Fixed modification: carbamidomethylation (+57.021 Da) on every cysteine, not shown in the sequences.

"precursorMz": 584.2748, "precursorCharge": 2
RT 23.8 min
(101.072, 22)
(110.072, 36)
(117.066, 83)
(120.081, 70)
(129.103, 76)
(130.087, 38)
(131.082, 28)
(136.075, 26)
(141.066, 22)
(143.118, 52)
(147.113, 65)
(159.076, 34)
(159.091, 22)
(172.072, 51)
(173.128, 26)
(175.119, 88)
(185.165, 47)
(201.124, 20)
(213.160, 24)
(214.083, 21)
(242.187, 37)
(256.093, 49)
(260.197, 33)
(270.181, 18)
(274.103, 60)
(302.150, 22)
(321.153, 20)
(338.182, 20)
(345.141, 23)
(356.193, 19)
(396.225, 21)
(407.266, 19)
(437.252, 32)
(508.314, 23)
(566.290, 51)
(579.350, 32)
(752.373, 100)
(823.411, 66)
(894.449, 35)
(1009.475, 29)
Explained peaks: 175.119 y1 +R, 338.182 y2 +Y, 437.252 y3 +V, 566.290 y4 +E, 752.373 y5 +W, 823.411 y6 +A, 894.449 y7 +A, 1009.475 y8 +D, 159.076 b2 +AS, 274.103 b3 +D, 345.141 b4 +A, 321.153 y2-NH3, 141.066 b2-H2O, 256.093 b3-H2O, 131.082 a2, 136.075 immonium Y, 159.091 immonium W
Candidates, best first: {"ASDAAWEVYR": 0.99}
Explained intensity: 45% | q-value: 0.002 | Measured neutral mass: 1166.535 Da

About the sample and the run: Sampled organism(s): Methylomonas sp. Sample details: strain: DH-1; material: cells; medium: nitrate mineral salts medium with 20% methane. The proteins had been digested by trypsin. The peptide ions were fragmented by HCD; the mass spectrometer was Q Exactive Plus.